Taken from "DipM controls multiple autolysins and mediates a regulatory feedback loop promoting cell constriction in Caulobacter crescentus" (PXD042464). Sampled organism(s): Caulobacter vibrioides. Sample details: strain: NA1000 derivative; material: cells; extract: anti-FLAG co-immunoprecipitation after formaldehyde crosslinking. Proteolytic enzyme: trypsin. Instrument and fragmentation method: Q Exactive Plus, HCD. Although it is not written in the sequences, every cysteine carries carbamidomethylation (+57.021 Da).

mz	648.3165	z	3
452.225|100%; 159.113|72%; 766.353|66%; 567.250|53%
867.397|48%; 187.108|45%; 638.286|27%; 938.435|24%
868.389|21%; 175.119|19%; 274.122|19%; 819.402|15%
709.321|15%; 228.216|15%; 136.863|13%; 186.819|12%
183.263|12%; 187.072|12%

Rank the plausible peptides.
{"SVLCLFEGVATGAADGYGR": "almost certain, 99%"}

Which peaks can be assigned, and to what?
{"452.225": "y4", "159.113": "a2", "766.353": "y8", "567.250": "y5", "867.397": "y9", "187.108": "b2", "638.286": "y6", "938.435": "y10", "175.119": "y1", "274.122": "internal-LC", "709.321": "y7", "187.072": "internal-EG"}

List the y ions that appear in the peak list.
y1, y4, y5, y6, y7, y8, y9 and y10.

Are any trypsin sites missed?
Missed cleavages: none.

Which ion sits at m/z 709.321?
m/z 709.321: y7, the last 7 residues (AADGYGR), charge 1+.

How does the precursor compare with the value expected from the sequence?
A theoretical m/z of 648.3158 puts the error at +1.1 ppm.